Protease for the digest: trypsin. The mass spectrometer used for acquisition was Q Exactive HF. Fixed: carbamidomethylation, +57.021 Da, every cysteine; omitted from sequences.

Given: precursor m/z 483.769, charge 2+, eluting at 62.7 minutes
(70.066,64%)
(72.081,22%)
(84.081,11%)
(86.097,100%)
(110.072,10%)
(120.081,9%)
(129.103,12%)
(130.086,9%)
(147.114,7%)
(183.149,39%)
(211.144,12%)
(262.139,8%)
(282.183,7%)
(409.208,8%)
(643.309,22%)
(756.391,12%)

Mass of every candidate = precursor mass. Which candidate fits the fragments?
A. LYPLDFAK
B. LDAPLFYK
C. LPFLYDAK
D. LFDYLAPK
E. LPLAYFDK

Result: E, LPLAYFDK.

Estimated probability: 99%
Fragment ions: 70.066 (immonium P), 84.081 (immonium K-NH3), 86.097 (immonium L/I), 120.081 (immonium F), 129.103 (y1-H2O), 130.086 (y1-NH3), 147.114 (y1), 183.149 (a2), 211.144 (b2), 262.139 (y2), 282.183 (int PLA), 409.208 (y3), 643.309 (y5), 756.391 (y6)